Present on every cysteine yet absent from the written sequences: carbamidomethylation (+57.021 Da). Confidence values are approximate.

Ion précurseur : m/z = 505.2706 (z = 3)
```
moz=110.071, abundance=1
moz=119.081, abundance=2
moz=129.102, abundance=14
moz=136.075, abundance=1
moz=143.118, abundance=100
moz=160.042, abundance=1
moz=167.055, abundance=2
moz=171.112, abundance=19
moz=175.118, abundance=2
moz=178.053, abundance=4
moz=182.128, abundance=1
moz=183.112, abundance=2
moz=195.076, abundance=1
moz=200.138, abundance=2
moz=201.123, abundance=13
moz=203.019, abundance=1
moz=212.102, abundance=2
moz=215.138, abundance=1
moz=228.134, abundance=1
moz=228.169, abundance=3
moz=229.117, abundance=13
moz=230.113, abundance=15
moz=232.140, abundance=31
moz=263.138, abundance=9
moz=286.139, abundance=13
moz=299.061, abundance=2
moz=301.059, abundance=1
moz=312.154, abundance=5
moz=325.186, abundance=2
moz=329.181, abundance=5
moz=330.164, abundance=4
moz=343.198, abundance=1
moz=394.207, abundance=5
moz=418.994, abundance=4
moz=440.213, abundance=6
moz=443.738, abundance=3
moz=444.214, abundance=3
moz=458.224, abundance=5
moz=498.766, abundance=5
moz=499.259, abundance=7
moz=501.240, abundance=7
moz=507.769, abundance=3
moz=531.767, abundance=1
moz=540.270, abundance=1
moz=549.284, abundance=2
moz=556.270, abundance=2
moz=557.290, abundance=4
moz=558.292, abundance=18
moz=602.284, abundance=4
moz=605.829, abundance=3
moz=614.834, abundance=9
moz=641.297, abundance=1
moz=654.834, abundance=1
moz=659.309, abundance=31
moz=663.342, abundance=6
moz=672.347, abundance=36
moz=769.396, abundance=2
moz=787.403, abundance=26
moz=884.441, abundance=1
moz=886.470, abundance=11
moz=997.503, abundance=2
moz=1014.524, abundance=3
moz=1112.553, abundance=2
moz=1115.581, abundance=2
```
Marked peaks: y1 +R 175.118, y2 +G 232.140, y4 +PD 444.214, y5 +G 501.240, y6 +T 602.284, y7 +G 659.309, y8 +K 787.403, y8 2+ 394.207, y9 +V 886.470, y9 2+ 443.738, y10 +Q 1014.524, y10 2+ 507.769, y11 +T 1115.581, y11 2+ 558.292, y12 2+ +L 614.834, y13 2+ +D 672.347, b2 +GI 171.112, b3 +D 286.139, y7-H2O 641.297, y8-H2O 769.396, y10-NH3 997.503, y11-H2O 2+ 549.284, y12-H2O 2+ 605.829, y13-H2O 2+ 663.342, b10-NH3 2+ 498.766, a2 143.118, int(QV-CO) 200.138, int(ID-CO) 201.123, int(TQ-H2O) 212.102, int(LT) 215.138, int(QV) 228.134, int(VK) 228.169, int(ID) 229.117, int(TQ) 230.113, int(DLT-H2O) 312.154, int(LTQ-H2O) 325.186, int(TQV) 329.181, int(DLT) 330.164, int(LTQ) 343.198, int(DLTQ) 458.224
Peptide candidates:
#1 GIDLTQVKGTGPDGR 99%
PTMs: none; Precursor error: +0.2 ppm; Matched intensity: 85%; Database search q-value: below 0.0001; Protein match: Dihydrolipoyllysine-residue acetyltransferase component of pyruvate dehydrogenase complex, mitochondrial (DLAT, P10515); Location: 369-383; Observed mass: 1512.790 Da; Residues the ladder does not order: G1-I2, P12-D13

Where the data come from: The study's record names Homo sapiens and Mus musculus. Protease used: trypsin. The instrument in this experiment was Q Exactive.